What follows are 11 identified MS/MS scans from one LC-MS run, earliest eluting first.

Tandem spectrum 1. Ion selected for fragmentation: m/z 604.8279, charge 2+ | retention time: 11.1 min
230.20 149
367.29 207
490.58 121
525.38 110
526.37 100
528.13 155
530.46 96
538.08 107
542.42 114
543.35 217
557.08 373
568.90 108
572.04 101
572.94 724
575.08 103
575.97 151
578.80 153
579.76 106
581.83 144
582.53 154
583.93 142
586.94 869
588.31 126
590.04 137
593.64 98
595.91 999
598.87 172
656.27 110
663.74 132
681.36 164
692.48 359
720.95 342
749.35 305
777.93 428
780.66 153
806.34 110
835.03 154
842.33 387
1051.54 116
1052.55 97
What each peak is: 528.13 (y4), 656.27 (y6), 842.33 (y7), 367.29 (b1), 681.36 (b4), 525.38 (a2), 595.91 (p-H2O++)
Best match: (+229.16)-HWGAPQQR - 0.98
Cleavages seen: 3 of 7; Protein: Peroxisomal membrane protein PEX16 (PEX16, Q9Y5Y5)

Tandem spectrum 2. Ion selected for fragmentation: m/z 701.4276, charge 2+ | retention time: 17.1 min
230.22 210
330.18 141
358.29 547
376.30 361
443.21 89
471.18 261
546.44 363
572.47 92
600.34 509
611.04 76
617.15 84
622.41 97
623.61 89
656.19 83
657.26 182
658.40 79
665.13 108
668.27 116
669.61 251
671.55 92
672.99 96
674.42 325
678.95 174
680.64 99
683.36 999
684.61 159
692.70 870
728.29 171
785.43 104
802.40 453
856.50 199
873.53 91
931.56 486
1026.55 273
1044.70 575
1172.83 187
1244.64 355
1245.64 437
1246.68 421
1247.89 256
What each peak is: 376.30 (y1), 546.44 (y2), 674.42 (y3), 802.40 (y4), 931.56 (y5), 1044.70 (y6), 471.18 (b2), 600.34 (b3), 728.29 (b4), 856.50 (b5), 1026.55 (b6), 785.43 (y4-NH3), 330.18 (a1), 443.21 (a2), 572.47 (a3), 358.29 (b1 or y1-H2O), 692.70 (p-H2O++)
Best match: (+229.16)-QIEQQK(+42.01)K(+229.16) - 0.99
Cleavages seen: 6 of 6

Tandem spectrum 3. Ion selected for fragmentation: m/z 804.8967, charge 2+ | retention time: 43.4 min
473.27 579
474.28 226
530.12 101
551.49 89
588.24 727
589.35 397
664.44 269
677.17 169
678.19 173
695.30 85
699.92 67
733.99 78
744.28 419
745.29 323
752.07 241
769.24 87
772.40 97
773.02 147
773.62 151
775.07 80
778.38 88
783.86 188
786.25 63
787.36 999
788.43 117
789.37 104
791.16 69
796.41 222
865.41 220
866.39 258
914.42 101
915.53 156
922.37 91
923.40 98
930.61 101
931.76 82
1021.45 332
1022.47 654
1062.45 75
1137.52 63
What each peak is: 473.27 (y4), 588.24 (y5), 744.28 (y7), 914.42 (y8), 695.30 (b6), 865.41 (b7), 922.37 (b8), 1021.45 (b9), 530.12 (b5-H2O), 474.28 (y4 M+1)
Best match: (+42.01)-TTTTTFK(+42.01)GVDPNSR - 0.90
Cleavages seen: 5 of 13; Protein: Jupiter microtubule associated homolog 1 (JPT1, Q9UK76)

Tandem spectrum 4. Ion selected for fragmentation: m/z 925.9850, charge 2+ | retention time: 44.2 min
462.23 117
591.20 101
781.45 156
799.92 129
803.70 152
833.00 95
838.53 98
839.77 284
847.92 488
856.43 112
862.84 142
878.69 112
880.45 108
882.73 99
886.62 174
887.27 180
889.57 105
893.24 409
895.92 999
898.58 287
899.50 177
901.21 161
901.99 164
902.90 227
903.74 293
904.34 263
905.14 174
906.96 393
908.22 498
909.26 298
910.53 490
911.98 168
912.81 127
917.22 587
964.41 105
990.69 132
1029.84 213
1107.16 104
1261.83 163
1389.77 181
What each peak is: 462.23 (y4), 591.20 (y5), 781.45 (b5), 878.69 (b6), 1389.77 (b10), 917.22 (p-H2O++)
Best match: (+229.16)-VYTMGPPREELSSR - 0.90
Cleavages seen: 4 of 13

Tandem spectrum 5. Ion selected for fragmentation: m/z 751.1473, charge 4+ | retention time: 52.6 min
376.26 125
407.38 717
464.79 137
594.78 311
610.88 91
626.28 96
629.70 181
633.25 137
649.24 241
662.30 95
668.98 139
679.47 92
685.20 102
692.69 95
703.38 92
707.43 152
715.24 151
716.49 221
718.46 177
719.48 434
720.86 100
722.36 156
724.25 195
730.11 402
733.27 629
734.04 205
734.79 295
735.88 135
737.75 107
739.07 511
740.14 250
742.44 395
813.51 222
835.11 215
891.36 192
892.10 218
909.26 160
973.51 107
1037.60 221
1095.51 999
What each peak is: 376.26 (y1), 716.49 (y4), 813.51 (y5), 407.38 (y5++), 464.79 (y6++), 610.88 (y8++), 629.70 (b7++), 722.36 (b9++), 835.11 (b12++), 891.36 (b13++), 594.78 (b13+++), 973.51 (b14++), 1037.60 (b15++), 1095.51 (b16++)
Best match: (+229.16)-K(+229.16)NDK(+42.01)EAAGEGPALYEDPPDQK(+229.16) - 0.90
Cleavages seen: 9 of 20; Protein: DNA repair nuclease/redox regulator APEX1 (APEX1, P27695)

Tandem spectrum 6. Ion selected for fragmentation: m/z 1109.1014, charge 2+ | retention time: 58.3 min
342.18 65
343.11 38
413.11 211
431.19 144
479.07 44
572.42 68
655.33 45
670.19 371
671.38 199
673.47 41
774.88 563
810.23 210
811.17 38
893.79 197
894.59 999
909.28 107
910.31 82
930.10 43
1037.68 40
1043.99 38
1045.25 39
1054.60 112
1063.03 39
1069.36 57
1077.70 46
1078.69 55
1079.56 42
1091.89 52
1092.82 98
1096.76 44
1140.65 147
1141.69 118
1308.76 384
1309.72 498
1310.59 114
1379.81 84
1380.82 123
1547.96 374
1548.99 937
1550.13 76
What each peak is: 572.42 (y3), 673.47 (y4), 1140.65 (y8), 1308.76 (y10), 1379.81 (y11), 1547.96 (y13), 774.88 (y13++), 810.23 (y14++), 431.19 (b4), 670.19 (b7), 909.28 (b10), 1077.70 (b12), 342.18 (b3-H2O), 413.11 (b4-H2O), 671.38 (b7 M+1), 1141.69 (y8 M+1)
Best match: (+42.01)-SETAPAAPAAPAPAEK(+42.01)TPVK(+229.16) - 0.90
Cleavages seen: 8 of 19; Protein: Histone H1.4 (H1-4, P10412)

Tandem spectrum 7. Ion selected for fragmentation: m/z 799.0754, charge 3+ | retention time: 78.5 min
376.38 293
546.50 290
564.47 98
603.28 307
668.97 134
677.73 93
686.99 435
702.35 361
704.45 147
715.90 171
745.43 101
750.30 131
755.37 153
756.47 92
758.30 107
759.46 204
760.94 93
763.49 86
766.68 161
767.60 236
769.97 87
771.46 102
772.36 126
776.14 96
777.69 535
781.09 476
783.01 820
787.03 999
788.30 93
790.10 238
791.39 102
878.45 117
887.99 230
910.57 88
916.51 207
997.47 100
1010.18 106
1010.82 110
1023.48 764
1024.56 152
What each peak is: 376.38 (y1), 546.50 (y2), 603.28 (y3), 704.45 (y4), 791.39 (y5), 878.45 (y6), 686.99 (y10++), 910.57 (b6), 1023.48 (b7), 715.90 (b10++), 759.46 (b11++), 1010.82 (b16++), 887.99 (b14-H2O++), 916.51 (b15-H2O++), 1024.56 (b7 M+1)
Best match: (+229.16)-SYGEEDIPFYSSSTGK(+42.01)K(+229.16) - 0.99
Cleavages seen: 9 of 16; Protein: Histone-lysine N-methyltransferase 2A (KMT2A, Q03164)

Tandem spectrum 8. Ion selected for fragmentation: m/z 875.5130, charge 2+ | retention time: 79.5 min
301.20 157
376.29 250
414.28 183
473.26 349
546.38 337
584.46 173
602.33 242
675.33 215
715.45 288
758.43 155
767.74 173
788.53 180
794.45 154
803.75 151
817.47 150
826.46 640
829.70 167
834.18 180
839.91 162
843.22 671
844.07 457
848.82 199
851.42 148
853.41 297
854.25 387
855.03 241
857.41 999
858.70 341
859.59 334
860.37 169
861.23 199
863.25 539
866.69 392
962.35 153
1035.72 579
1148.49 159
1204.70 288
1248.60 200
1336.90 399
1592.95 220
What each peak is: 376.29 (y1), 546.38 (y2), 675.33 (y3), 788.53 (y4), 1035.72 (y6), 1336.90 (y9), 301.20 (b1), 414.28 (b2), 602.33 (b4), 715.45 (b5), 1204.70 (b9), 584.46 (b4-H2O), 857.41 (b6-H2O), 473.26 (a3), 866.69 (p-H2O++)
Best match: (+229.16)-AISTIC(+57.02)SLEK(+42.01)K(+229.16) - 0.99
Cleavages seen: 8 of 10; Protein: Anaphase-promoting complex subunit 7 (ANAPC7, Q9UJX3)

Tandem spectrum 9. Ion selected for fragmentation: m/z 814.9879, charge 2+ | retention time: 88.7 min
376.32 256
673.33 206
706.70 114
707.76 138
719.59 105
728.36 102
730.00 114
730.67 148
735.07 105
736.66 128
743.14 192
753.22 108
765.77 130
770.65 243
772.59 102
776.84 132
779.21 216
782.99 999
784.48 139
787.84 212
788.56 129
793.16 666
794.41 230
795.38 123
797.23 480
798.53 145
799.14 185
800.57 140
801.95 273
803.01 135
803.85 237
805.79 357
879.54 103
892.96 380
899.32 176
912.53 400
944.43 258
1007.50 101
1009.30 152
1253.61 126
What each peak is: 376.32 (y1), 730.67 (y4), 770.65 (b4), 1253.61 (b8), 805.79 (p-H2O++)
Best match: (+229.16)-YTYLEK(+42.01)AIK(+229.16) - 0.90
Cleavages seen: 3 of 8; Protein: Ubiquitin carboxyl-terminal hydrolase 7 (USP7, Q93009)

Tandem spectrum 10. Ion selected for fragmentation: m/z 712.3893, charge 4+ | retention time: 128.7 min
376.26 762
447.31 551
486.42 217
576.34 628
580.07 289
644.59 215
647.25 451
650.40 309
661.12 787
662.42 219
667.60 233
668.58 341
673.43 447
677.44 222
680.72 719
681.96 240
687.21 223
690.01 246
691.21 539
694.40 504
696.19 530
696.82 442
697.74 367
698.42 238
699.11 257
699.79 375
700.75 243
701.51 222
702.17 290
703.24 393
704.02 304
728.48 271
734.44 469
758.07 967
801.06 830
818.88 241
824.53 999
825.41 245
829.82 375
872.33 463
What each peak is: 376.26 (y1), 447.31 (y2), 576.34 (y3), 647.25 (y4)
Best match: (+229.16)-NGFIQSLK(+42.01)DDPSQSANLLAEAK(+229.16) - 0.90
Cleavages seen: 4 of 21; Protein: Immunoglobulin G-binding protein A (spa, P38507)

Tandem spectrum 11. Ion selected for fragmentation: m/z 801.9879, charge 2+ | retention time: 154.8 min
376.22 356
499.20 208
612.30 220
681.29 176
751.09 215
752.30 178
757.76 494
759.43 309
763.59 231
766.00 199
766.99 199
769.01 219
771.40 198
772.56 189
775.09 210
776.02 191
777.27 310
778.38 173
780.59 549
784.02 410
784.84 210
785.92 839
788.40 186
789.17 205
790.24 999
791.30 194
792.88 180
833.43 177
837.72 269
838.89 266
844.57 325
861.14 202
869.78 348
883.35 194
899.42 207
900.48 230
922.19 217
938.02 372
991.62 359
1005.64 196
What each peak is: 376.22 (y1), 681.29 (y4), 844.57 (y5), 991.62 (y6), 499.20 (b3), 612.30 (b4), 759.43 (b5), 792.88 (p-H2O++)
Best match: (+229.16)-VVALFYFASK(+229.16) - 0.99
Cleavages seen: 5 of 9; Protein: Apoptosis regulator BAX (BAX, Q07812)

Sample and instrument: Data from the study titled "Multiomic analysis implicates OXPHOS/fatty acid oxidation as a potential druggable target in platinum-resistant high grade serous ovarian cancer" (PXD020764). Organism of origin: Homo sapiens. Recorded for this sample: material: cells; health: high grade serous ovarian cancer; extract: acetyl-lysine peptide enrichment (acetylome); multiplexed conditions: cell line pairs (platinum-sensitive and resistant), carboplatin 8 h, 24 h or vehicle, plus bridge channel. Digestion was done with trypsin. Note that the data were acquired on Orbitrap Fusion with CID fragmentation. The fragment scans are low resolution (about ±0.5 m/z).